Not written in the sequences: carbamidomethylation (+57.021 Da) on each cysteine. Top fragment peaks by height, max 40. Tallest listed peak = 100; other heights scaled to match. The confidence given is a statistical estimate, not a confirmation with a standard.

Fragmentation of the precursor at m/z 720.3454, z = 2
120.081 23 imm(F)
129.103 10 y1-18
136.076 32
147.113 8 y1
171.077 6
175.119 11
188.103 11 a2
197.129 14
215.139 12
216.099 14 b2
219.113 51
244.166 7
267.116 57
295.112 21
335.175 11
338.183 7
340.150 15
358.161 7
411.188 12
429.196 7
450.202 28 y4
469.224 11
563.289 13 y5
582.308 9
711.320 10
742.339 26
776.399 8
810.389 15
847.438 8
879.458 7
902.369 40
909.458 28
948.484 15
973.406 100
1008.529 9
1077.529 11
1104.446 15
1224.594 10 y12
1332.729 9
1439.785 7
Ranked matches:
- NTAGAFVESLMDGK [90%]
Chemical formula: C61H98N16O22S | Calculated monoisotopic mass: 1438.6762 Da | Bond coverage: 4 of 13 | Protein: Uncharacterized protein (Tb10.406.0160, Q389Q5) | Location: 998-1011 | Protein's organism: Trypanosoma brucei | Neutral mass: 1438.676 Da | Stretches of unproven order: N1-T2, A3-S9, M11-G13

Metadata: Sample origin: Trypanosoma brucei. Sample details: material: cells; time: bloodstream form. For digestion, trypsin was used. Spectrometer: Q Exactive. Fragment m/z values are singly charged equivalents where a charge could be assigned, and as recorded otherwise.